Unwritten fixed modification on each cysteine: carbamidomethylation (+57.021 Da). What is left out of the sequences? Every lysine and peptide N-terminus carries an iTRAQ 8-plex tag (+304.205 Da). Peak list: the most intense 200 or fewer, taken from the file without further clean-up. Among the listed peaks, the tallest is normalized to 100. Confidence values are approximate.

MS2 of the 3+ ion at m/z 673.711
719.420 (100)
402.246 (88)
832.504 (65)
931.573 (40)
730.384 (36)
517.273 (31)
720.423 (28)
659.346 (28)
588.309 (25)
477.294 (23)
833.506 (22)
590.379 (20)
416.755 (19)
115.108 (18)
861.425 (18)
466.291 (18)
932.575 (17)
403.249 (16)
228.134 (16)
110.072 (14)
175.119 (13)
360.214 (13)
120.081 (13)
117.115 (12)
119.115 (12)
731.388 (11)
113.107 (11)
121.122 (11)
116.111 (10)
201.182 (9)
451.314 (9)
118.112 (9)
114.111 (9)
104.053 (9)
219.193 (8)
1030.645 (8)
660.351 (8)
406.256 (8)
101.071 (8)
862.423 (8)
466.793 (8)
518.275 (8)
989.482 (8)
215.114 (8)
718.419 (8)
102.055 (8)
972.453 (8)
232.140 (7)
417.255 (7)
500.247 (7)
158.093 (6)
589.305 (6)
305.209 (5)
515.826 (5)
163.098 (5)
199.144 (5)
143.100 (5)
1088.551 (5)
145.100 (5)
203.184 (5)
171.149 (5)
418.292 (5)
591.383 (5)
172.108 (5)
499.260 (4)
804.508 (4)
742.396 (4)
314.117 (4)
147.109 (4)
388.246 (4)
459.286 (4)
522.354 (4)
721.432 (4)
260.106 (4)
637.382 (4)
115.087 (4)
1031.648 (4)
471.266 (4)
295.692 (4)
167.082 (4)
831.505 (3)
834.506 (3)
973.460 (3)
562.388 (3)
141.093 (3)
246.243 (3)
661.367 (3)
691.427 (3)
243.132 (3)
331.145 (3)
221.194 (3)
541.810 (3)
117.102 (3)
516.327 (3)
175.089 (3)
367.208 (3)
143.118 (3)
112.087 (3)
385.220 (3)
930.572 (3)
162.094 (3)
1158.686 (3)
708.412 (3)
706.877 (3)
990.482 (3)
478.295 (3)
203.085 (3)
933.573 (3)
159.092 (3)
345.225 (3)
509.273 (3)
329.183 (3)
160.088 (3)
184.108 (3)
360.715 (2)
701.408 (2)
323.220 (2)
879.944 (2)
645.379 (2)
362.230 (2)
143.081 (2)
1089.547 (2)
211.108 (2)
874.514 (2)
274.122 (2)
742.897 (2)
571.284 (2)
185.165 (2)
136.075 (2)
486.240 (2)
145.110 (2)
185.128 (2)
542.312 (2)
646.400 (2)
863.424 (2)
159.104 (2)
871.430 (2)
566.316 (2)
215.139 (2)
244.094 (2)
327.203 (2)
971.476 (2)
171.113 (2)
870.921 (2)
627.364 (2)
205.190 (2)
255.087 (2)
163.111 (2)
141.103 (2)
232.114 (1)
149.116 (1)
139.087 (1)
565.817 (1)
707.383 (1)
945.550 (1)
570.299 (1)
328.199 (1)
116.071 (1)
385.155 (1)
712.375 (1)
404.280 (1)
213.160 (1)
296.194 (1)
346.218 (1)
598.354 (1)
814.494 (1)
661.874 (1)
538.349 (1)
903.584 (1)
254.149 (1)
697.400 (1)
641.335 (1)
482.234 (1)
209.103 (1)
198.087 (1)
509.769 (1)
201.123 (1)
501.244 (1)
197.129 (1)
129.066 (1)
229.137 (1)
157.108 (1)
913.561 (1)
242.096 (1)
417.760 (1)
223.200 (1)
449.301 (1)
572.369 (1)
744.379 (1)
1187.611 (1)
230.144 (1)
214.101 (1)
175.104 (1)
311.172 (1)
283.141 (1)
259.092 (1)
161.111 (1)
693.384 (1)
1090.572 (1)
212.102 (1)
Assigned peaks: 101.071 is immonium Q, 102.055 is immonium E, 104.053 is immonium M, 112.087 is immonium R-NH3, 113.107 is tag reporter, 114.111 is tag reporter, 115.087 is internal-AA-CO, 115.108 is tag reporter, 116.111 is tag reporter, 117.102 is tag reporter, 117.115 is tag reporter, 118.112 is tag reporter, 119.115 is tag reporter, 121.122 is tag reporter, 143.081 is internal-AA, 143.118 is internal-GI-CO, 157.108 is y1-H2O, 158.093 is y1-NH3, 171.113 is internal-GI, 171.149 is internal-VV-CO, 175.089 is internal-MA-CO, 175.119 is y1, 185.128 is internal-AI, 185.165 is internal-IV-CO, 199.144 is internal-VV, 203.085 is internal-MA, 213.160 is internal-IV, 215.114 is y2-NH3, 215.139 is internal-IE-CO, 228.134 is internal-VQ, 229.137 is internal-VQ iso1, 232.140 is y2, 243.132 is internal-IE, 244.094 is internal-AN(+0.98)G, 260.106 is internal-QM, 274.122 is internal-MAA, 305.209 is intact tag, 327.203 is internal-VVQ, 328.199 is y3-NH3, 331.145 is internal-QMA, 345.225 is y3, 385.220 is y4-NH3, 402.246 is y4, 403.249 is y4 iso1, 406.256 is b1, 449.301 is a2, 459.286 is b2-H2O, 477.294 is b2, 478.295 is b2 iso1, 500.247 is y5-NH3, 517.273 is y5, 518.275 is y5 iso1, 562.388 is a3, 571.284 is y6-NH3, 572.369 is b3-H2O, 588.309 is y6, 590.379 is b3, 591.383 is b3 iso1, 659.346 is y7, 660.351 is y7 iso1, 691.427 is a4, 701.408 is b4-H2O, 719.420 is b4, 720.423 is b4 iso1, 721.432 is b4 iso2, 730.384 is y8, 731.388 is y8 iso1, 804.508 is a5, 814.494 is b5-H2O, 832.504 is b5, 833.506 is b5 iso1, 834.506 is b5 iso2, 861.425 is y9, 862.423 is y9 iso1, 863.424 is y9 iso2, 903.584 is a6, 913.561 is b6-H2O, 931.573 is b6, 932.575 is b6 iso1, 933.573 is b6 iso2, 972.453 is y10-NH3, 973.460 is y10-NH3 iso1, 989.482 is y10, 990.482 is y10 iso1, 1030.645 is b7, 1031.648 is b7 iso1, 1088.551 is y11, 1089.547 is y11 iso1, 1187.611 is y12
Possible peptides:
- TAIEIVVQMAAAN(+0.98)GIGR (prob. 99%)
Modifications: deamidation on N13
Elemental formula: C80[13C]7H151N24[15N]O27S
Share of listed intensity explained: 73%
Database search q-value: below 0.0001
Protein's organism: Homo sapiens
Neutral mass: 2018.111 Da

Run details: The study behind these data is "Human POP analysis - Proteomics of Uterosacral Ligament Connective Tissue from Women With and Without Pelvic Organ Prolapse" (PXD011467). Source organism: Homo sapiens. Sample conditions: material: uterosacral ligament connective tissue. Protease: trypsin. Data were collected on Q Exactive.